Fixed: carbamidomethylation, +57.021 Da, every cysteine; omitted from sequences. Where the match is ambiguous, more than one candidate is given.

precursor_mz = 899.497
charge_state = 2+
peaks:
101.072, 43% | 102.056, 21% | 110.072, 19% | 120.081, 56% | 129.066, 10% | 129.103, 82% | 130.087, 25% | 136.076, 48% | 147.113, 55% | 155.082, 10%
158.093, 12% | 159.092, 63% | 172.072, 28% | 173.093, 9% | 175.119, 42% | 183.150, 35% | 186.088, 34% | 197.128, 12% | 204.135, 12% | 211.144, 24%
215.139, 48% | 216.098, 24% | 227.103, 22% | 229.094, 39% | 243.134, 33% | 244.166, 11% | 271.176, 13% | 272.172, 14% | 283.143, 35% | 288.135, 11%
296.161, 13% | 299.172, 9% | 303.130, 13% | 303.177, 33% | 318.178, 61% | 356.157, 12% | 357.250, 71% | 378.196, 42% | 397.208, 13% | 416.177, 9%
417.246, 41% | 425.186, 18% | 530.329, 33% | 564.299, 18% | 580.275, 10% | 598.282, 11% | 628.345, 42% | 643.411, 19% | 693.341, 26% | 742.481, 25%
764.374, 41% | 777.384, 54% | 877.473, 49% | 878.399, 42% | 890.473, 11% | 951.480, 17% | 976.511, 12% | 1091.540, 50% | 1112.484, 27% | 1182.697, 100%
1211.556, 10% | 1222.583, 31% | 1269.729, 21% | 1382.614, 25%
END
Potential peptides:
* ELATNSPETIVILVGNK	secure
PTMs: none
Cleavages seen: 9 of 16
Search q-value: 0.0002
Taxon: Trypanosoma brucei
Measured neutral mass: 1796.979 Da
Order taken from the database: E1-L2, A3-N5, P7-I10, G15-N16
Fragment matches: 1182.697 (y(11)) | 129.103 (y(1)-H2O) | 318.178 (y(3)) | 147.113 (y(1)) | 215.139 (a(2)) | 417.246 (y(4)) | 530.329 (y(5)) | 243.134 (b(2)) | 130.087 (y(1)-NH3) | 742.481 (y(7)) | 102.056 (a(1)) | 1269.729 (y(12)) | 643.411 (y(6)) | 303.130 (internal-TNS) | 397.208 (b(4)-H2O) | 296.161 (b(3)-H2O) | 598.282 (b(6)-H2O)

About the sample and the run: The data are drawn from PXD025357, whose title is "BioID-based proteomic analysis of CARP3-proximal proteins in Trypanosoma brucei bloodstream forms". The origin of the sample is Trypanosoma brucei. Sample conditions: material: cells; time: bloodstream form. Digestion enzyme: trypsin. Instrument of acquisition: Q Exactive. Fragment m/z values are singly charged equivalents where a charge could be assigned, and as recorded otherwise.